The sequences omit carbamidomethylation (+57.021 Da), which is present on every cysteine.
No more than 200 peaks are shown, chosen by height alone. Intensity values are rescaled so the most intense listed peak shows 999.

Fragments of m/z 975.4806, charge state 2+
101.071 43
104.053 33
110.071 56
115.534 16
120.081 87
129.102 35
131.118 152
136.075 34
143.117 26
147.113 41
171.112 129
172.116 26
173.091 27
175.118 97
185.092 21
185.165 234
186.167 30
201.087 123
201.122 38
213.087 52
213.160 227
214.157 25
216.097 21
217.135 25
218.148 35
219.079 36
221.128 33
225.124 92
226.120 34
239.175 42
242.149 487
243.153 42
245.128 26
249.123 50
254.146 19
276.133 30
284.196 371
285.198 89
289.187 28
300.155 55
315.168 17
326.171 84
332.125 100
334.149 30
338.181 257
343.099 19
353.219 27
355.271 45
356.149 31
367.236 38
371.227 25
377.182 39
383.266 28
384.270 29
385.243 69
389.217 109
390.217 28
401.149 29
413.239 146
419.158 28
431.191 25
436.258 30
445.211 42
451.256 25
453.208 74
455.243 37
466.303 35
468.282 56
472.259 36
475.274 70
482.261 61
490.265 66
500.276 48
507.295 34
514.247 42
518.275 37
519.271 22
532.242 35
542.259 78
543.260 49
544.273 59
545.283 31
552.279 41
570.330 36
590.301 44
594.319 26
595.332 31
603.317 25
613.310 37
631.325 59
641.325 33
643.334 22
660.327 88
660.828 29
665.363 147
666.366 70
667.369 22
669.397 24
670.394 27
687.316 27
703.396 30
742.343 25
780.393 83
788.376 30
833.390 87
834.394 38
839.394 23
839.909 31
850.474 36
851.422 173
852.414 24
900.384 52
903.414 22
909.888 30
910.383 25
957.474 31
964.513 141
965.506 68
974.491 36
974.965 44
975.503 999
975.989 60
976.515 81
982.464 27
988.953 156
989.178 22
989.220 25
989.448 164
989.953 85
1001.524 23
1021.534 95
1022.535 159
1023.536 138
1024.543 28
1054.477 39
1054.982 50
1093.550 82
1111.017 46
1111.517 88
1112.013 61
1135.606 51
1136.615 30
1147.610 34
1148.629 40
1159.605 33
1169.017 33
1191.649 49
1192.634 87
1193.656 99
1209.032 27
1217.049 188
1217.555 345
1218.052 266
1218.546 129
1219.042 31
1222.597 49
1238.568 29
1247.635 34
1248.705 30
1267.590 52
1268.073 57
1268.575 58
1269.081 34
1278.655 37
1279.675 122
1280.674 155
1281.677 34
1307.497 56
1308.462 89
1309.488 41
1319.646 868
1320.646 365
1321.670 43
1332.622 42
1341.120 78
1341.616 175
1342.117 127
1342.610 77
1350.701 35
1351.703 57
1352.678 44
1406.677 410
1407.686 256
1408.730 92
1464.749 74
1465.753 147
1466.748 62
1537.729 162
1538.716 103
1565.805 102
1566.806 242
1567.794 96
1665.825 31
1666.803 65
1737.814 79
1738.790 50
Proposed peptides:
  LVAEMSPEEIADIVDYR	99%
PTMs: none
Precursor mass error: +0.7 ppm
Bonds covered: 15 of 16
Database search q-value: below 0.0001
Neutral mass: 1948.947 Da
Order not shown by the fragments: L1-V2
Identified fragments:
* 104.053 = imm M
* 136.075 = imm Y
* 175.118 = y1
* 185.165 = a2
* 186.167 = a2 iso1
* 213.160 = b2
* 284.196 = b3
* 285.198 = b3 iso1
* 300.155 = int. VAE
* 332.125 = int. AEM
* 338.181 = y2
* 385.243 = a4
* 413.239 = b4
* 419.158 = int. AEMS
* 453.208 = y3
* 544.273 = b5
* 552.279 = y4
* 660.327 = y11^2
* 660.828 = y11^2 iso1
* 665.363 = y5
* 666.366 = y5 iso1
* 667.369 = y5 iso2
* 780.393 = y6
* 839.394 = b8-H2O
* 851.422 = y7
* 964.513 = y8
* 1093.550 = y9
* 1222.597 = y10
* 1267.590 = b12-H2O
* 1319.646 = y11
* 1320.646 = y11 iso1
* 1406.677 = y12
* 1407.686 = y12 iso1
* 1537.729 = y13
* 1737.814 = y15
Likely interfering peptide: VALVTGGASGIGDAIASAFAAK [z=2] - y1 147.113, b2 171.112, y2 218.148, y3 289.187, b4 383.266, y4 436.258, y5 507.295, y6 594.319, y11 1021.534

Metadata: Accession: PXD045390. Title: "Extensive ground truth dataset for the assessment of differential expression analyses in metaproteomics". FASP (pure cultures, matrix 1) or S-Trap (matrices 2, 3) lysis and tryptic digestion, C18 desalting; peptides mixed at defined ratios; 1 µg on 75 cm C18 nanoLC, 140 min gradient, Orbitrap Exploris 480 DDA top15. The protease here was trypsin. Which instrument and fragmentation? Orbitrap Exploris 480 and HCD.